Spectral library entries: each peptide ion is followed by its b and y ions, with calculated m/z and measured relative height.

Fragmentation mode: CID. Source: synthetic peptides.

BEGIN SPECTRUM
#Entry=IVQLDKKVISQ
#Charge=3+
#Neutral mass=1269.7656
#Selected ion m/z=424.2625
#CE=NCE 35
# Mass, Rel. Int., Ion
147.076, 3, y1
213.160, 10, b2
234.108, 2, y2
341.218, 3, b3
351.729, 5, y6^2
409.243, 7, y7^2
413.263, 5, b7^2
454.302, 1, b4
462.797, 1, b8^2
465.785, 4, y8^2
519.340, 6, b9^2
529.814, 100, y9^2
562.856, 8, b10^2
569.329, 3, b5
579.348, 71, y10^2
702.451, 1, y6
END SPECTRUM

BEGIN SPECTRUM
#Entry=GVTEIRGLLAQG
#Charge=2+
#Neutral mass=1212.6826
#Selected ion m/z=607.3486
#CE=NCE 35
# Mass, Rel. Int., Ion
204.098, 7, y2
258.145, 3, b3
275.135, 12, y3
387.187, 1, b4
388.219, 19, y4
470.285, 4, b9^2
478.780, 1, y9^2
500.271, 3, b5
501.303, 4, y5
505.803, 19, b10^2
529.304, 9, y10^2
558.325, 10, y6
569.833, 100, b11^2
578.838, 6, y11^2
656.373, 12, b6
713.394, 2, b7
714.426, 7, y7
826.478, 42, b8
827.510, 21, y8
939.562, 52, b9
956.552, 2, y9
1010.599, 28, b10
1057.600, 2, y10
END SPECTRUM

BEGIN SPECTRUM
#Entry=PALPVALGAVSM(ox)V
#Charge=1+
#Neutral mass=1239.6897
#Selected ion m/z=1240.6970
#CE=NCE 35
# Mass, Rel. Int., Ion
379.234, 2, b4
478.302, 7, b5
549.340, 13, b6
579.281, 9, y6
662.424, 38, b7
692.365, 15, y7
719.445, 14, b8
763.402, 16, y8
790.482, 67, b9
889.551, 100, b10
959.523, 70, y10
976.583, 33, b11
1072.607, 18, y11
1123.618, 40, b12
1143.644, 2, y12
END SPECTRUM

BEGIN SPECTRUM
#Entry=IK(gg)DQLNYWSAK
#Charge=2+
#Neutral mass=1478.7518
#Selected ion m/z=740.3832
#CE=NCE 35
# Mass, Rel. Int., Ion
218.150, 2, y2
305.182, 14, y3
356.229, 13, b2
413.725, 5, b6^2
441.229, 3, y7^2
471.256, 13, b3
491.261, 22, y4
495.256, 1, b7^2
505.259, 15, y8^2
562.772, 1, y9^2
588.296, 2, b8^2
599.315, 8, b4
631.812, 6, b9^2
654.325, 59, y5
667.330, 4, b10^2
683.841, 95, y10^2
712.399, 21, b5
768.367, 30, y6
826.442, 7, b6
881.452, 20, y7
989.505, 13, b7
1009.510, 20, y8
1124.537, 100, y9
1175.584, 15, b8
1262.616, 5, b9
1333.654, 9, b10
END SPECTRUM

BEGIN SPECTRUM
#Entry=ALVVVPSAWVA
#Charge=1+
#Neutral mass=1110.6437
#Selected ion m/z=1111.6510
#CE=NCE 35
# Mass, Rel. Int., Ion
383.265, 2, b4
482.334, 5, b5
630.325, 64, y6
666.419, 1, b7
729.393, 18, y7
737.456, 23, b8
828.461, 5, y8
923.535, 92, b9
927.530, 3, y9
1022.603, 100, b10
END SPECTRUM

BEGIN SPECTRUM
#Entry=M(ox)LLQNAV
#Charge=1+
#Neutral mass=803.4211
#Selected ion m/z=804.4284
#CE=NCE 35
# Mass, Rel. Int., Ion
261.127, 4, b2
374.211, 14, b3
431.225, 13, y4
502.269, 15, b4
544.309, 12, y5
616.312, 23, b5
687.349, 100, b6
END SPECTRUM